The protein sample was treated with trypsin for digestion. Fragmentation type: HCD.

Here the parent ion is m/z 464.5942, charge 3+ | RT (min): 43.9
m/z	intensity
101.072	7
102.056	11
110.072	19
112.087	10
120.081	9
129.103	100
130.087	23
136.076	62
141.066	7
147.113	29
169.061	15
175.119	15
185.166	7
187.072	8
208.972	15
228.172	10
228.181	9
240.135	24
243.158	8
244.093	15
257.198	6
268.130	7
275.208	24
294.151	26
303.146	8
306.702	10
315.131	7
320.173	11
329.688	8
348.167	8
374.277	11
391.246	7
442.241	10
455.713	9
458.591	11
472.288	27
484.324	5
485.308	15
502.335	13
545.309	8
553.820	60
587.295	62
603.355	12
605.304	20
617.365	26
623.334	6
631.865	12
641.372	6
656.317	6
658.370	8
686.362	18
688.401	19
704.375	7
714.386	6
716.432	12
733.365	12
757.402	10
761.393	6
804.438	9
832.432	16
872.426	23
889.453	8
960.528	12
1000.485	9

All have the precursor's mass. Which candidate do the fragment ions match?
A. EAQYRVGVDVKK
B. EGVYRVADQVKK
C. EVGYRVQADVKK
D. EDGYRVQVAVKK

Candidate B. In terms of matched b and y ions, the counts are 5 for A, 14 for B, 11 for C and 5 for D.

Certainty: very high
Labelled peaks:
| m/z | ion |
|---|---|
| 147.113 | y1 |
| 275.208 | y2 |
| 374.277 | y3 |
| 502.335 | y4 |
| 617.365 | y5 |
| 688.401 | y6 |
| 472.288 | y8++ |
| 553.820 | y9++ |
| 603.355 | y10++ |
| 631.865 | y11++ |
| 187.072 | b2 |
| 605.304 | b5 |
| 704.375 | b6 |
| 623.334 | b11++ |
| 129.103 | y1-H2O |
| 130.087 | y1-NH3 |
| 257.198 | y2-H2O |
| 484.324 | y4-H2O |
| 485.308 | y4-NH3 |
| 243.158 | y4-NH3++ |
| 545.309 | y9-NH3++ |
| 169.061 | b2-H2O |
| 268.130 | b3-H2O |
| 587.295 | b5-H2O |
| 294.151 | b5-H2O++ |
| 686.362 | b6-H2O |
| 757.402 | b7-H2O |
| 872.426 | b8-H2O |
| 1000.485 | b9-H2O |
| 102.056 | a1 |
| 458.591 | prec-H2O+++ |
| 228.172 | internal VK |
| 244.093 | internal DQ |
| 315.131 | internal ADQ |
| 320.173 | internal YR |
| 442.241 | internal RVAD |
| 101.072 | imm(Q) |
| 112.087 | imm(R-NH3) |
| 136.076 | imm(Y) |